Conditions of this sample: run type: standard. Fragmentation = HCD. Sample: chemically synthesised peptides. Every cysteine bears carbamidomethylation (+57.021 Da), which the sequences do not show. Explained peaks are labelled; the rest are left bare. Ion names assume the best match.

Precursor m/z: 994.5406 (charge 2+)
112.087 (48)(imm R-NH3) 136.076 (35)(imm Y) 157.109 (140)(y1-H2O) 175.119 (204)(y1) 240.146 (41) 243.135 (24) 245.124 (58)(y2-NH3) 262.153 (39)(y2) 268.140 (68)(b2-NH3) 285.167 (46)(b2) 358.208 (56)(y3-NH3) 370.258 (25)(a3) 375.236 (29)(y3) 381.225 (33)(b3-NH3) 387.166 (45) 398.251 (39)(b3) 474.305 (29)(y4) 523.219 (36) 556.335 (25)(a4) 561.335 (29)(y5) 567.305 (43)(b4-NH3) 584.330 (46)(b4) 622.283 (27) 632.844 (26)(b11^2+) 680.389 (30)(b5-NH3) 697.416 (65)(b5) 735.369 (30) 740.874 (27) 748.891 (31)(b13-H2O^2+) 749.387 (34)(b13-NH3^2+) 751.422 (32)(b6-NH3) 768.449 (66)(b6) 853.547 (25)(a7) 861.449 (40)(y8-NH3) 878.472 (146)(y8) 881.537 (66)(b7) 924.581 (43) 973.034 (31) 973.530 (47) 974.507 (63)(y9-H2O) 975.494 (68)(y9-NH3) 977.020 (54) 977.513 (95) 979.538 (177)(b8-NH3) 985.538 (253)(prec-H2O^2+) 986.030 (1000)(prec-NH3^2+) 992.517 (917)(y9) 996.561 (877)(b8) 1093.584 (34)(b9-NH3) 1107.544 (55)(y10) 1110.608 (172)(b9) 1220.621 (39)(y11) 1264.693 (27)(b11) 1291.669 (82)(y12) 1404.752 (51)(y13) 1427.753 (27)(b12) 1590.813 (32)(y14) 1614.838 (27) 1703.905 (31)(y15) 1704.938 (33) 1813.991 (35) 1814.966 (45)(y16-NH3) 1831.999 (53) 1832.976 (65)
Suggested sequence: RQLWLALDNPGYSVLSR
Conf.: 99%
Chemical formula: C90H142N26O25 | Monoisotopic mass: 1987.0639 Da | Error: +1.4 ppm | Intensity explained: 89% | Bond coverage: 14 of 16 | Observed mass: 1987.067 Da | Stretches of unproven order: R1-Q2, P10-G11